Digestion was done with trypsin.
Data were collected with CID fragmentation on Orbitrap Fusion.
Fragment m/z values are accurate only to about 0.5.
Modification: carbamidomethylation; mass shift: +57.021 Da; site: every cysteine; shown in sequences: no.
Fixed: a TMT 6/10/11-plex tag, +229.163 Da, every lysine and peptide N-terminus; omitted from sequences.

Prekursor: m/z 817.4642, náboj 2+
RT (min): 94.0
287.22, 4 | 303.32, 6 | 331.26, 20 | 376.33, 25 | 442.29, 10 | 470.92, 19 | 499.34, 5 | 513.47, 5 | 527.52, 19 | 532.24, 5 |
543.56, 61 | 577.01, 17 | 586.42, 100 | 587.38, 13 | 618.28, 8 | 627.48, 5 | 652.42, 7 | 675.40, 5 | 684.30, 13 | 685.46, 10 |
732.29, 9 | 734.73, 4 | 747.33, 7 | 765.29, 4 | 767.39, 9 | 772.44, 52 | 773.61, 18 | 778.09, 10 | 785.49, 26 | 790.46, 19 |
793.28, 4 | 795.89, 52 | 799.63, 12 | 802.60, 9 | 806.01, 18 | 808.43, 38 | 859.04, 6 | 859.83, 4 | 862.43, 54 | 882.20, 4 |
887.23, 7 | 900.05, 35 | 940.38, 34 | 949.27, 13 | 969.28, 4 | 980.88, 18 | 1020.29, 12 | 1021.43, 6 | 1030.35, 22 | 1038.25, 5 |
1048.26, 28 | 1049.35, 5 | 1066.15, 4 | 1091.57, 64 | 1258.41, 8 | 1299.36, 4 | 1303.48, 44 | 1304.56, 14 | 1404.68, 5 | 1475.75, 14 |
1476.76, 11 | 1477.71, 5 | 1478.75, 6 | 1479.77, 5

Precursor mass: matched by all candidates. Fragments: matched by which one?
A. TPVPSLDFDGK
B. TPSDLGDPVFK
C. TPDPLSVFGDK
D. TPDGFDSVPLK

Selected: D, TPDGFDSVPLK. The counts of b and y ions that match are 6 for A, 5 for B, 7 for C and 15 for D.

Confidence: confident, 99%
Matched peaks:
a1 303.32
b1 331.26
y1 376.33
b3 543.56
y3 586.42
y3+i 587.38
y10(2+) 652.42
b5 747.33
y5 772.44
y5+i 773.61
precursor-H2O(2+) 808.43
b6 862.43
b7 949.27
b8-H2O 1030.35
y8 1091.57
y10 1303.48
y10+i 1304.56